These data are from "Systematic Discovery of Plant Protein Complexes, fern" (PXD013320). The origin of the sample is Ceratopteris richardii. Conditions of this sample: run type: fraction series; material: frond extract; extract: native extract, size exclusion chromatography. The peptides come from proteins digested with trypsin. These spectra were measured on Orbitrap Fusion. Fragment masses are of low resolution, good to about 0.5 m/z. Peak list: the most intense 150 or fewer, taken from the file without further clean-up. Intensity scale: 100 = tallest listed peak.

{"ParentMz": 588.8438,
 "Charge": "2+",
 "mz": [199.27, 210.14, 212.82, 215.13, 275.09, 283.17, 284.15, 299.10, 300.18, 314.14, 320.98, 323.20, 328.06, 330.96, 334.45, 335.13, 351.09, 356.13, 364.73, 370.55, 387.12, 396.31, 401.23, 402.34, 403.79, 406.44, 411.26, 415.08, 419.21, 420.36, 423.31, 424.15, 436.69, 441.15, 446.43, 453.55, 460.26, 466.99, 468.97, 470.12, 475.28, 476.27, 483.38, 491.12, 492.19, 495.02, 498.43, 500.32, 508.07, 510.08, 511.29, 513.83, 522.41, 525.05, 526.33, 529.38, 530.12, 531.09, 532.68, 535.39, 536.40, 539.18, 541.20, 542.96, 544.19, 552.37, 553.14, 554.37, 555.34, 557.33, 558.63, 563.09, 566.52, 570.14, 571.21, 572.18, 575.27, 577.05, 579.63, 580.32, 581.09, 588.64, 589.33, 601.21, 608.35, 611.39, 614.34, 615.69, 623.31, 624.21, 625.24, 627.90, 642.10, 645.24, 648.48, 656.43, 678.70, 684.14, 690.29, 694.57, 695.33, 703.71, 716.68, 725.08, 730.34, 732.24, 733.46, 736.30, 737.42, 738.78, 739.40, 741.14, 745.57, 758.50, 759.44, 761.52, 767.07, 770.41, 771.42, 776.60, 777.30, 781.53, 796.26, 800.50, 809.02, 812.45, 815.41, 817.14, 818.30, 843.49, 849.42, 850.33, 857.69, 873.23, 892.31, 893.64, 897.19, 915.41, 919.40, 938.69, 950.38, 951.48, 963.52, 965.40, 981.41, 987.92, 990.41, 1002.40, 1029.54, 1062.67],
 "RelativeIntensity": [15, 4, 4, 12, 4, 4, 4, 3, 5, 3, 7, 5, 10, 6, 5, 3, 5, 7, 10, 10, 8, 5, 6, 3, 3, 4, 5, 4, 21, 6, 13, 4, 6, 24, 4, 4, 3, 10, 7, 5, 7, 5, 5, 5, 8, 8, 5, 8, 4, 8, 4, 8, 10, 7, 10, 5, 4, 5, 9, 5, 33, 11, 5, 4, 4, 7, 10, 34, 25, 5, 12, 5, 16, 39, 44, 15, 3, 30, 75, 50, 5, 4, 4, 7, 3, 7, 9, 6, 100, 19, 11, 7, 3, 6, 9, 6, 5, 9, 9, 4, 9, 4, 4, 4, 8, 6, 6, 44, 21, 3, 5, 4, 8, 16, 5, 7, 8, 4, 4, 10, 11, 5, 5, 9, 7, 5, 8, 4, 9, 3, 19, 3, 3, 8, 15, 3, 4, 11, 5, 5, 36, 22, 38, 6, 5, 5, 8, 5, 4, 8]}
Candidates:
  LLTLLGM[Oxidation]PFR [99%]
PTMs: oxidation on M7
Chemical formula: C55H93N13O13S
Matched intensity: 35%
Backbone bonds with an ion: 6 of 9
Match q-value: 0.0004
Taxon: Ceratopteris richardii
Precursor neutral mass: 1175.673 Da
Identified fragments: a2 (199.27) | a3 (300.18) | b3 (328.06) | y3 (419.21) | y3 iso1 (420.36) | b4-18 (423.31) | b4-18 iso1 (424.15) | b4 (441.15) | b5-18 (536.40) | b5 (554.37) | p-18^2+ (579.63) | b6 (611.39) | y5 (623.31) | y5 iso1 (624.21) | y6 (736.30) | y6 iso1 (737.42) | b7 (758.50) | b7 iso1 (759.44) | y7 (849.42) | y7 iso1 (850.33) | y8 (950.38) | y8 iso1 (951.48)